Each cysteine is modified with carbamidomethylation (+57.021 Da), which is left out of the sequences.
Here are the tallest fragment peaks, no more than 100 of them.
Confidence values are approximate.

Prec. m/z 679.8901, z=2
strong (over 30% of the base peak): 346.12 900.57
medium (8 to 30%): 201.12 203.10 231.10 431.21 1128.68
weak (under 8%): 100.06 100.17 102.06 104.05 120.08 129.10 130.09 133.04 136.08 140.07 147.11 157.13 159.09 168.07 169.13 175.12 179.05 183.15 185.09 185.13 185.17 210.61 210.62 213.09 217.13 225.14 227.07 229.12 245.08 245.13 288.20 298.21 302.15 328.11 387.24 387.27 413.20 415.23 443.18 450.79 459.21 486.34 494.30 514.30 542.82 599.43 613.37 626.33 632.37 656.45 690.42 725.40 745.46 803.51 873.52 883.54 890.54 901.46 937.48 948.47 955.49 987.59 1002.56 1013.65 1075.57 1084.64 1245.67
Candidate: TEDIPFGLVVIR
Reliability: 99%
Molecular formula: C63H103N15O18 | Precursor error: +3.7 ppm | Share of listed intensity explained: 80% | Termini: one end was not made by the enzyme
Fragment annotation:
  175.12 y1
  288.20 y2
  387.27 y3
  486.34 y4
  599.43 y5
  656.45 y6
  803.51 y7
  900.57 y8
  450.79 y8^2+
  1013.65 y9
  1128.68 y10
  231.10 b2
  346.12 b3
  459.21 b4
  883.54 y8-NH3
  213.09 b2-H2O
  328.11 b3-H2O
  203.10 a2
  431.21 a4
  201.12 int DI-CO
  217.13 int PF-CO
  227.07 int ED-H2O
  229.12 int DI
  245.08 int ED
  245.13 int PF
  302.15 int PFG
  415.23 int IPFG
  514.30 int PFGLV
  613.37 int PFGLVV
  102.06 Imm-E
  120.08 Imm-F

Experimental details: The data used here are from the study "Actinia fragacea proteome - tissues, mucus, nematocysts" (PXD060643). Source species: Actinia fragacea. Recorded for this sample: extract: SDT buffer protein extract, trypsin digest. The proteins had been digested by trypsin. Fragmentation: HCD; instrument: Q Exactive HF.